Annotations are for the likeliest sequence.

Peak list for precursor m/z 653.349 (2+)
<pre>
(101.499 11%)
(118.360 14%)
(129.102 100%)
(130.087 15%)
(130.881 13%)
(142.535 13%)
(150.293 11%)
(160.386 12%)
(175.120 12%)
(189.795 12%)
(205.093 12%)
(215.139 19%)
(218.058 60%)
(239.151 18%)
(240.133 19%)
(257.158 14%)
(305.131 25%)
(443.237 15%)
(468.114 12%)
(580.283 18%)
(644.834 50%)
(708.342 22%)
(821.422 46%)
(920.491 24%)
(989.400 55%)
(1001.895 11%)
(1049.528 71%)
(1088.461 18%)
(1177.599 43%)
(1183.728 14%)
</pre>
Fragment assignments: y8+ (1049.528), precursor-NH3++ (644.834), y6+ (821.422), y9+ (1177.599), y7+ (920.491), y5+ (708.342), b2-NH3+ (240.133), b2-H2O+ (239.151), y4+ (580.283), b2+ (257.158), y1+ (175.120)
Proposed peptide: KQEVLQNYQR
Estimated confidence: 0.99
Modifications: none | Monoisotopic mass: 1304.6837 Da | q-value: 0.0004 | Source protein: Ribosomal protein L19 (PSYICH_LOCUS12467, A0A9P0GKA8) | Species: Psylliodes chrysocephalus | Observed mass: 1304.683 Da | Residues the ladder does not order: N7-Q9

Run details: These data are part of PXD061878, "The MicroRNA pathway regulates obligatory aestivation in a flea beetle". This sample is of Psylliodes chrysocephalus origin. The sample: material: whole body, adult females (pool of 4). The peptides result from digestion with trypsin. MS2 spectra: HCD, acquired on Q Exactive.